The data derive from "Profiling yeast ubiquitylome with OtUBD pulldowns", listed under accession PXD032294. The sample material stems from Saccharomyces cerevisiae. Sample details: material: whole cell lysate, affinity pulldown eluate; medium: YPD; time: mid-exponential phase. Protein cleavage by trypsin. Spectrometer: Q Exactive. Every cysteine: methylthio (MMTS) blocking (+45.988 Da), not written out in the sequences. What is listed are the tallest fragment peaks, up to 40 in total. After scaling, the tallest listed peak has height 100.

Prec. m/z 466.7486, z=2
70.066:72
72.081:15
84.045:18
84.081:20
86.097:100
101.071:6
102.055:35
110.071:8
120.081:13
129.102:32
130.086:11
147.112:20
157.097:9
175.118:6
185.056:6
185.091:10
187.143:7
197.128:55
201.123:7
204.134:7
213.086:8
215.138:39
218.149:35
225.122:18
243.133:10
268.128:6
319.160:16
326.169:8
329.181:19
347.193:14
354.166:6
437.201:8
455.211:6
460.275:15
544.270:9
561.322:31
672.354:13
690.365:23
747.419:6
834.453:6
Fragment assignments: 147.112 y1 +K, 218.149 y2 +A, 347.193 y3 +E, 460.275 y4 +L, 561.322 y5 +T, 690.365 y6 +E, 243.133 b2 +EL, 129.102 y1-H2O, 130.086 y1-NH3, 201.123 y2-NH3, 329.181 y3-H2O, 672.354 y6-H2O, 225.122 b2-H2O, 354.166 b3-H2O, 455.211 b4-H2O, 102.055 a1, 215.138 a2, 84.045 imm E-H2O, 84.081 imm K-NH3, 86.097 imm L/I
Best match: ELETLEAK
Certainty: 99%
Runners-up: none in contention
Molecular formula: C40H69N9O16
Precursor mass error: -3.8 ppm
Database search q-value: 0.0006
Source protein: Adenylosuccinate synthetase (ADE12, P80210)
Organism: Saccharomyces cerevisiae